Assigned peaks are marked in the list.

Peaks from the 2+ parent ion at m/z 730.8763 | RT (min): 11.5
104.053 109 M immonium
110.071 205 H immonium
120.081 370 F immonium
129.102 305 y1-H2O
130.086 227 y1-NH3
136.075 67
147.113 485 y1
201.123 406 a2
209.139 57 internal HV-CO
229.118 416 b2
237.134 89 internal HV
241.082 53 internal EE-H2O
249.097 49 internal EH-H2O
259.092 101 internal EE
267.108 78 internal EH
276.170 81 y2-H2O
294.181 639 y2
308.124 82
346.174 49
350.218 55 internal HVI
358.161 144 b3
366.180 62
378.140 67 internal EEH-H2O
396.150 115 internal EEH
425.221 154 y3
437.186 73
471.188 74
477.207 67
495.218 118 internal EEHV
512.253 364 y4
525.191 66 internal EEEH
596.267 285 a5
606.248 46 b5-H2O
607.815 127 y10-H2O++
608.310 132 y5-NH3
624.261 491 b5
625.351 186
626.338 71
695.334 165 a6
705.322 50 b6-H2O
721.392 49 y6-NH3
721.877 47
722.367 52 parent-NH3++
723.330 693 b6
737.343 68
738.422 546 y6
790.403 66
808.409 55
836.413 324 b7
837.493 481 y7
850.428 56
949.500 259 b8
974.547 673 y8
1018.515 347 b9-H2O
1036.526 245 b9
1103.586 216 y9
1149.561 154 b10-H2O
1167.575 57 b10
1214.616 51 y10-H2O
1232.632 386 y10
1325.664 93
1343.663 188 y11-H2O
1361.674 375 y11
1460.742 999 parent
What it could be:
#1 VEEEHVILSMFK (99%)
Mods: none; Chemical formula: C66H105N15O20S; Theoretical neutral mass: 1459.7381 Da; Share of listed intensity explained: 92%; Cleavages seen: 11 of 11; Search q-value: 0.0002

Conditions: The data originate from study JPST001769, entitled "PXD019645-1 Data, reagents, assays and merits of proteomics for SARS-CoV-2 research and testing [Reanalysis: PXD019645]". The digest was prepared with trypsin. Source instrument: Orbitrap Fusion Lumos.